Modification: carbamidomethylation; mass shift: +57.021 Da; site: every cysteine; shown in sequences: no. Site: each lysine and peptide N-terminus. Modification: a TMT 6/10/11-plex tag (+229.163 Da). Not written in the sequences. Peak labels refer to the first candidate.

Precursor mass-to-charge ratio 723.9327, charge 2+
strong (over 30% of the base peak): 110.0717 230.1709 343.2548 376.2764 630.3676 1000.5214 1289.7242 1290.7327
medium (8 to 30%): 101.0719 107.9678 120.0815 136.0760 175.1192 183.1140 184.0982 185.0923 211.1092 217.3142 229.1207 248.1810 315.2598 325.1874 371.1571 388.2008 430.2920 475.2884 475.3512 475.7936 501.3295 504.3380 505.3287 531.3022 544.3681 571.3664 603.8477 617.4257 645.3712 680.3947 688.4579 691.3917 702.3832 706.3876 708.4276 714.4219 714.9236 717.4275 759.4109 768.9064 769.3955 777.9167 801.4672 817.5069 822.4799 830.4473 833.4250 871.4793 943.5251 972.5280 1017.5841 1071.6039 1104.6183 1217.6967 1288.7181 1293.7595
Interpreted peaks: imm. Q at 101.0719, cleaved tag at 230.1709, a1 at 315.2598, b1 at 343.2548, y1 at 376.2764, b2 at 430.2920, b3 at 501.3295, y2 at 504.3380, y3 at 617.4257, b4 at 630.3676, y4 at 688.4579, precursor-H2O++ at 714.9236, b5 at 759.4109, y5 at 817.5069, b6 at 830.4473, b7 at 943.5251, y7 at 1017.5841, b8 at 1071.6039, y8 at 1104.6183
Match: LSAEEAIQK (99%)
Modifications: only the fixed ones
Calculated mass: 1445.8495 Da
Precursor error: +0.9 ppm
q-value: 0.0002
Order not fixed by the main ion series: none

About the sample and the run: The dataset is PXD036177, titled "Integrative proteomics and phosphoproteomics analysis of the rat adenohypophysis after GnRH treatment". The sample material stems from Rattus norvegicus. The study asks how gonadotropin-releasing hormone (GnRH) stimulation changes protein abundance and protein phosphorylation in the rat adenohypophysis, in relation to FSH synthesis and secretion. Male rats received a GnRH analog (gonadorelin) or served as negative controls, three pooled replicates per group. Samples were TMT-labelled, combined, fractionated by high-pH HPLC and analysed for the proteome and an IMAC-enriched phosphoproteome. The sample: material: adenohypophysis; multiplexed conditions: negative control and GnRH (gonadorelin) treated. Digestion was done with trypsin. For these measurements the instrument was Q Exactive HF and fragmentation was done by HCD.